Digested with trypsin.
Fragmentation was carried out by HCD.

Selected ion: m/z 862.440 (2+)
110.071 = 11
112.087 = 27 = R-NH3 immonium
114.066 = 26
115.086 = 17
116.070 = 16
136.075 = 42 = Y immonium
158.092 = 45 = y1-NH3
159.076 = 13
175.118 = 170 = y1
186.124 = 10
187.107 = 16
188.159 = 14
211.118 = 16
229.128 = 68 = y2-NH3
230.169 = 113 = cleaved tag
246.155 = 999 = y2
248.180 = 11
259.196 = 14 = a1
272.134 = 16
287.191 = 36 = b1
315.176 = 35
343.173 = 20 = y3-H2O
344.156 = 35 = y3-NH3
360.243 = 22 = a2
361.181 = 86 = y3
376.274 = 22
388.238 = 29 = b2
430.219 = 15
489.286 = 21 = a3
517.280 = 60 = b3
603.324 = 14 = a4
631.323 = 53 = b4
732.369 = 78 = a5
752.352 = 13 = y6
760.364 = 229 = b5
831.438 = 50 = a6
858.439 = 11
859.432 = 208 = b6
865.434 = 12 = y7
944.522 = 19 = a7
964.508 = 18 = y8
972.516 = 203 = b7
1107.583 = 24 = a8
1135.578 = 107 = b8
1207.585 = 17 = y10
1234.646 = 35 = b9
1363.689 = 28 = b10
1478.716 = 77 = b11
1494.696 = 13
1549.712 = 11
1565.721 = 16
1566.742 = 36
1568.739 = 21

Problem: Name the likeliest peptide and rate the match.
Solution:
1. [+229.1629]-GTENEVLYVEN[+0.9840]AR (99%)

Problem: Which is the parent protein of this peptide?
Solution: Coiled-coil domain-containing protein 39 (CCDC39, A8IQE0), residues 31 to 43 (not unique: other genes encoding it, 1).